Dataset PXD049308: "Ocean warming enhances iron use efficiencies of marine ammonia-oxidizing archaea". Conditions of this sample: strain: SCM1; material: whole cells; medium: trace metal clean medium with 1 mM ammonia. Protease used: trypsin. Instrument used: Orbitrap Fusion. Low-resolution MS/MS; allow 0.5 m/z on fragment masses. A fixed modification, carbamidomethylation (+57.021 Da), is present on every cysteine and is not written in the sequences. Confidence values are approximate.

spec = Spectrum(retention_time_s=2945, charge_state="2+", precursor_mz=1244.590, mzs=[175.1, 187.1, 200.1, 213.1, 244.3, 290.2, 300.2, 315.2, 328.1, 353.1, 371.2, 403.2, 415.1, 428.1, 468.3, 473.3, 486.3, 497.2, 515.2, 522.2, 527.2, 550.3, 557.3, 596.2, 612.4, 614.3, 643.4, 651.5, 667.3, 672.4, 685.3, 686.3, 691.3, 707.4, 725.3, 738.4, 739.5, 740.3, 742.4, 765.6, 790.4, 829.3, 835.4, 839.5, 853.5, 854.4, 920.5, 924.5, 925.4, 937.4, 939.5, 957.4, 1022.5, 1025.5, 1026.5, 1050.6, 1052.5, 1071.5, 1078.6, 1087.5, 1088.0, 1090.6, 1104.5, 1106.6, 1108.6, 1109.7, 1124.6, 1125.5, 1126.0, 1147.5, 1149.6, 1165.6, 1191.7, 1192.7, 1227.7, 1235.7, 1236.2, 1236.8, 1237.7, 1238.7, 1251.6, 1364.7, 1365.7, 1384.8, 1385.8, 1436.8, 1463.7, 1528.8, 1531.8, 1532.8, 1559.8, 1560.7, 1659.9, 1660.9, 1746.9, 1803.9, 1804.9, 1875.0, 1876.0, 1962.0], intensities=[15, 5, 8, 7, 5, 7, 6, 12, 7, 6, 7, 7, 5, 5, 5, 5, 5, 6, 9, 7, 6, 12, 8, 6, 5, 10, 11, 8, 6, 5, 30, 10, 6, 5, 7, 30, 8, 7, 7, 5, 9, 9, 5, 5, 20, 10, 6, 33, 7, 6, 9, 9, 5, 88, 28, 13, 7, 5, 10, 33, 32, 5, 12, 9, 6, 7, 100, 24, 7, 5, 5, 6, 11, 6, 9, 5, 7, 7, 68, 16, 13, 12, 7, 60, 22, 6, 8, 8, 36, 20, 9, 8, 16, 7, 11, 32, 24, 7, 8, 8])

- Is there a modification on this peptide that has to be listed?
  None.

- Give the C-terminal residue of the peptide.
  Arginine [R].

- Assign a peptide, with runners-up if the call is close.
  AQDPDSAGSQFFIVTADSTFLDR, probability 0.99

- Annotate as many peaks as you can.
  175.1 = y1, 200.1 = b2, 290.2 = y2, 315.2 = b3, 403.2 = y3, 527.2 = b5, 550.3 = y4, 596.2 = b6-H2O, 614.3 = b6, 651.5 = y5, 667.3 = b7-H2O, 685.3 = b7, 686.3 = b7 iso1, 725.3 = b8-NH3, 738.4 = y6, 739.5 = y6 iso1, 742.4 = b8, 829.3 = b9, 835.4 = y7-H2O, 853.5 = y7, 854.4 = y7 iso1, 924.5 = y8, 925.4 = y8 iso1, 939.5 = b10-H2O, 957.4 = b10, 1025.5 = y9, 1026.5 = y9 iso1, 1078.6 = y20-H2O 2+, 1087.5 = y20 2+, 1104.5 = b11, 1106.6 = y10-H2O, 1124.6 = y10, 1125.5 = y10 iso1, 1235.7 = p-H2O 2+, 1237.7 = y11, 1238.7 = y11 iso1, 1251.6 = b12, 1364.7 = b13, 1365.7 = b13 iso1, 1384.8 = y12, 1385.8 = y12 iso1, 1463.7 = b14, 1531.8 = y13, 1532.8 = y13 iso1, 1659.9 = y14, 1660.9 = y14 iso1, 1746.9 = y15, 1803.9 = y16, 1804.9 = y16 iso1, 1875.0 = y17, 1876.0 = y17 iso1, 1962.0 = y18

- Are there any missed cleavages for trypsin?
  None.